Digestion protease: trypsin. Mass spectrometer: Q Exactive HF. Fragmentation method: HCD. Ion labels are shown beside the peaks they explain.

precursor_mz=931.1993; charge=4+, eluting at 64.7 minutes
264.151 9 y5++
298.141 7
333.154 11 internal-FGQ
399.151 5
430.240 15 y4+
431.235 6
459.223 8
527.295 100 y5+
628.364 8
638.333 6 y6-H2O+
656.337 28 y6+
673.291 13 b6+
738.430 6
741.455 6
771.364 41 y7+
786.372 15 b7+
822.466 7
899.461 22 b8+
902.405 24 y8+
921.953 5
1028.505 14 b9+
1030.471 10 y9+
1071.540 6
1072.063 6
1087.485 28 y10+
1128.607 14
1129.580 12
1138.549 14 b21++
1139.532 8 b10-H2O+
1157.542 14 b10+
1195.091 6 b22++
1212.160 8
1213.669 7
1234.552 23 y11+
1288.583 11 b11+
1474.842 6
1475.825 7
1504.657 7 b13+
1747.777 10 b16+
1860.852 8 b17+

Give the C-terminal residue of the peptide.
R, that is, arginine.

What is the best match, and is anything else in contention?
- TREGNDLIEEMSESGVIDKTALVFGQMDEPPGTR (confident)